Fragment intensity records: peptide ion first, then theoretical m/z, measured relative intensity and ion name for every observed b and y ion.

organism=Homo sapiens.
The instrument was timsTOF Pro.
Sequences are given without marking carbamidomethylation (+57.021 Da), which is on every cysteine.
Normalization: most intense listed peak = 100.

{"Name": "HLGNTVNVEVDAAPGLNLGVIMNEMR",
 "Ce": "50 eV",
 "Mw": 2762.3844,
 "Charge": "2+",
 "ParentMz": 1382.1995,
 "mz": [523.26,622.33,680.29,736.37,964.48,1176.59,1249.62,1320.65,1585.82],
 "intensity": [100,68,61,63,96,16,20,23,9],
 "ion": ["b5","b6","y5","b7","b9","y10","b12","b13","y15"]}

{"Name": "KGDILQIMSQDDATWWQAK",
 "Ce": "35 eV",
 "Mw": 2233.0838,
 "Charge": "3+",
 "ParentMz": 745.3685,
 "mz": [218.15,301.15,359.69,414.23,527.32,532.29,655.38,672.83,718.37,758.87,768.46,819.41,851.91,890.45,899.50,986.53,1005.48,1120.51,1229.62,1248.56,1335.60,1344.65,1516.73],
 "intensity": [62,75,6,63,52,29,100,65,50,91,44,82,40,15,66,52,38,38,50,77,7,23,23],
 "ion": ["y2","b3","y5²⁺","b4","b5","y4","b6","b12²⁺","y5","b14²⁺","b7","y6","b15²⁺","y7","b8","b9","y8","y9","b11","y10","y11","b12","b14"]}

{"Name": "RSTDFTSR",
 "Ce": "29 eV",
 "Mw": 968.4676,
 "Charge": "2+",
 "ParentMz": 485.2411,
 "mz": [262.15,345.19,363.20,460.22,510.27,607.28,625.29,708.33,726.34,795.36,813.37],
 "intensity": [45,41,76,67,48,32,30,100,26,68,65],
 "ion": ["y2","b3","y3","b4","y4","b5","y5","b6","y6","b7","y7"]}

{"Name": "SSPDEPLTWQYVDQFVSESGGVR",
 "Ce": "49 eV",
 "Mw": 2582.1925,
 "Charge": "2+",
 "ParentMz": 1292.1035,
 "mz": [516.19,691.34,790.41,827.38,1141.52,1180.56,1279.63],
 "intensity": [100,85,61,93,80,58,40],
 "ion": ["b5","y7","y8","b8","b10","y11","y12"]}

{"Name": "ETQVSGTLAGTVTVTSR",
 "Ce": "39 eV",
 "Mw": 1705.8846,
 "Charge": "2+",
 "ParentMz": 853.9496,
 "mz": [363.20,545.26,763.43,820.45,1249.67],
 "intensity": [66,100,77,44,55],
 "ion": ["y3","b5","y7","y8","y13"]}

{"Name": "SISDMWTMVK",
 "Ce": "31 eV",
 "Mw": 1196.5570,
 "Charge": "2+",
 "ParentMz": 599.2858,
 "mz": [246.18,478.27,664.35,795.39,910.42,997.45,1110.53],
 "intensity": [78,47,41,32,57,100,38],
 "ion": ["y2","y4","y5","y6","y7","y8","y9"]}

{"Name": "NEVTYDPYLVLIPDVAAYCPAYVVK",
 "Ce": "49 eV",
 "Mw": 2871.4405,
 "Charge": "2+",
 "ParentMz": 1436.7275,
 "mz": [345.25,444.21,676.40,722.30,836.43,982.42,1070.53,1095.50,1194.57,1307.65,1420.74,1452.72,1565.80],
 "intensity": [63,62,65,50,100,16,39,50,24,28,39,47,16],
 "ion": ["y3","b4","y6","b6","y7","b8","y9","b9","b10","b11","b12","y13","y14"]}

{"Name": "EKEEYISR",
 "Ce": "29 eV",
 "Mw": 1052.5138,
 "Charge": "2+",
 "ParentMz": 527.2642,
 "mz": [262.15,375.24,387.19,538.30,667.34,796.38,879.41,924.48],
 "intensity": [29,25,19,34,46,100,27,31],
 "ion": ["y2","y3","b3","y4","y5","y6","b7","y7"]}

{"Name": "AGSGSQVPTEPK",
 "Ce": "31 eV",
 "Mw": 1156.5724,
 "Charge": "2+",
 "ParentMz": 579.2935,
 "mz": [244.17,373.21,488.21,571.31,587.28,670.38,785.38,798.44,885.47,914.42,942.49,1029.52],
 "intensity": [89,75,54,62,44,88,36,63,56,43,100,46],
 "ion": ["y2","y3","b6","y5","b7","y6","b9","y7","y8","b10","y9","y10"]}

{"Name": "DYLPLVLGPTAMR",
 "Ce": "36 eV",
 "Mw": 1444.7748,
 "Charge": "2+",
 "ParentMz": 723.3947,
 "mz": [392.18,575.30,632.32,701.39,745.40,844.47,957.55,1054.61],
 "intensity": [22,75,74,70,95,48,100,49],
 "ion": ["b3","y5","y6","b6","y7","y8","y9","y10"]}

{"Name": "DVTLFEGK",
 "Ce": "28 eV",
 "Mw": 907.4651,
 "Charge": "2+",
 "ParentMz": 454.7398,
 "mz": [316.15,333.18,480.25,593.33,694.38],
 "intensity": [64,100,83,94,98],
 "ion": ["b3","y3","y4","y5","y6"]}

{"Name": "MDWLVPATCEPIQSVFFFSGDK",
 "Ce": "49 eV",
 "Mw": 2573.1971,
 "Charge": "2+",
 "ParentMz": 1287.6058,
 "mz": [247.07,406.19,433.15,546.24,553.26,645.31,700.33,742.36,813.40,847.40,914.44,1033.50,1161.56,1203.52,1413.65],
 "intensity": [20,21,45,100,22,43,35,18,32,27,12,12,32,15,24],
 "ion": ["b2","y4","b3","b4","y5","b5","y6","b6","b7","y7","b8","y9","y10","b10","b12"]}

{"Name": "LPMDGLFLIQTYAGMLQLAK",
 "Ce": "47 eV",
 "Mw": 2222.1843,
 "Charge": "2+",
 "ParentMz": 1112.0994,
 "mz": [457.21,459.29,514.23,572.38,627.32,760.44,774.39,887.47,1000.55,1223.65,1229.66,1392.72,1520.78,1596.88],
 "intensity": [5,52,36,40,22,61,100,27,46,35,45,39,42,45],
 "ion": ["b4","y4","b5","y5","b6","y7","b7","b8","b9","y11","b11","b12","b14","y14"]}

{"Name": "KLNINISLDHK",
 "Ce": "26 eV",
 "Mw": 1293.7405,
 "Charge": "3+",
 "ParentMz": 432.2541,
 "mz": [284.17,356.23,399.20,469.31,470.27,512.28,583.36,599.31,696.44,712.40,783.47,826.44],
 "intensity": [30,53,41,30,4,89,18,100,29,41,51,29],
 "ion": ["y2","b3","y3","b4","y8²⁺","y4","b5","y5","b6","y6","b7","y7"]}